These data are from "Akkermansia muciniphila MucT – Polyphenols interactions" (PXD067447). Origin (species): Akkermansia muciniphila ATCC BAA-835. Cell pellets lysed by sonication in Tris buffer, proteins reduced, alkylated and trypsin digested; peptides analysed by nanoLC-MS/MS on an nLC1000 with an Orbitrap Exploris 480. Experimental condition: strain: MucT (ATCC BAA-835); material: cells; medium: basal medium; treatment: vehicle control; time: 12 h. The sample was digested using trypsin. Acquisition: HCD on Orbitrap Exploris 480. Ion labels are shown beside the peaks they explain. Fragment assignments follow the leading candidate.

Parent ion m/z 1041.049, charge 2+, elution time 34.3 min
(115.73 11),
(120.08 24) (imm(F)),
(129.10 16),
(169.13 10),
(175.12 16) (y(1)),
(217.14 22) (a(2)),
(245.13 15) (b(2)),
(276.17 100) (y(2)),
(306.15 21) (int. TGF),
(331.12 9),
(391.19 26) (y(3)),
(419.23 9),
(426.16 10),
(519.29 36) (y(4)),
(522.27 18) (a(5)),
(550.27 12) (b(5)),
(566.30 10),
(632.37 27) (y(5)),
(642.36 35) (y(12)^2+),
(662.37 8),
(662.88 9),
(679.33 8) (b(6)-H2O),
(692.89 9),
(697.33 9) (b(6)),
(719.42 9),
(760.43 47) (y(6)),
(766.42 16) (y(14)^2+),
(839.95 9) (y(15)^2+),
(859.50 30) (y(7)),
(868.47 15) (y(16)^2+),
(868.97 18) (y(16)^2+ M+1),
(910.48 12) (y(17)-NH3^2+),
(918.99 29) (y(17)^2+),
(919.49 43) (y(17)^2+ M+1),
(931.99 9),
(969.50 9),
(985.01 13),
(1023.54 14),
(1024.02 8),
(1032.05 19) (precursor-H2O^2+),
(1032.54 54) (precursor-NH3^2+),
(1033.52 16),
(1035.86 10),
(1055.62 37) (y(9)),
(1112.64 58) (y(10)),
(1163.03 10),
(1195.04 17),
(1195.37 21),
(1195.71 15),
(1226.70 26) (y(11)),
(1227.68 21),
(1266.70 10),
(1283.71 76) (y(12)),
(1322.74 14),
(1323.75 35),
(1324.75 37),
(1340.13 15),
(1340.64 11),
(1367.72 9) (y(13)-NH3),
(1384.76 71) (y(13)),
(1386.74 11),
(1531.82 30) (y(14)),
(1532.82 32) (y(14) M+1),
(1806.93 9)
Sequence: LMTGFFTGNGPVVQIKDTR
Confidence: 0.99
Elemental formula: C93H149N25O27S
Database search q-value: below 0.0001
Source protein: Carboxyl-terminal protease (Amuc_1631, B2UM07)
Location: 439-457
Organism: Akkermansia muciniphila
Measured neutral mass: 2080.083 Da
Order not shown by the fragments: L1-M2, P11-V12